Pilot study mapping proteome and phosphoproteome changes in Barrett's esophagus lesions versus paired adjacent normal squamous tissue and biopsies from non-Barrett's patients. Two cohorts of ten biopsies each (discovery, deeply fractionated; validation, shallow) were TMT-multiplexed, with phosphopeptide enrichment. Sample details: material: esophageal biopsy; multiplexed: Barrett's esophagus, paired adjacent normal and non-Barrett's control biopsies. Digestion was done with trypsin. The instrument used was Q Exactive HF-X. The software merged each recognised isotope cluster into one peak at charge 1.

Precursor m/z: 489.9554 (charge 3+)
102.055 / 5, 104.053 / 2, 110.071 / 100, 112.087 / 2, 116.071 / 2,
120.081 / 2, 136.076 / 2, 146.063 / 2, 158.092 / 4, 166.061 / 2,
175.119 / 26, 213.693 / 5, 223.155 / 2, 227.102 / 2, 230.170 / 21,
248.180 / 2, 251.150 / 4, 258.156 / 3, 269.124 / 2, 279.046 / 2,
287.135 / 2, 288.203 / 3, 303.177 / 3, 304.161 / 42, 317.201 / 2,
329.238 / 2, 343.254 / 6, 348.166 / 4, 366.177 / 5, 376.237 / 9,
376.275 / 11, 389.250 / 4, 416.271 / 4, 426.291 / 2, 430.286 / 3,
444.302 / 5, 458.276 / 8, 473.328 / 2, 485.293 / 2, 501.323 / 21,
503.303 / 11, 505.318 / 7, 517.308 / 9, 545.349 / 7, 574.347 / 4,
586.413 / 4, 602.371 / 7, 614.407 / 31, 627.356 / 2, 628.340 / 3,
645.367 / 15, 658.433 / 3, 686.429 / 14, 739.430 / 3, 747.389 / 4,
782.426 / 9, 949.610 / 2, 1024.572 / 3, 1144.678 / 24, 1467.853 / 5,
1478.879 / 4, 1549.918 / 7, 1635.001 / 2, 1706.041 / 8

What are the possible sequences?
(tmt)-LTELHQQTIR
Certainty: 0.99

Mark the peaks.
175.119 y1
288.203 y2
389.250 y3
517.308 y4
645.367 y5
782.426 y6
343.254 b1
444.302 b2
686.429 b4
158.092 y1-NH3
627.356 y5-H2O
628.340 y5-NH3
426.291 b2-H2O
545.349 a3
658.433 a4
1467.853 parent
223.155 internal LH-CO
251.150 internal LH
102.055 E immonium
110.071 H immonium
112.087 R-NH3 immonium
230.170 tag ion

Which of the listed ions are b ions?
b1, b2 and b4.

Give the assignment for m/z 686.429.
The signal at m/z 686.429 corresponds to b4, namely the first 4 residues (LTEL), charge 1+.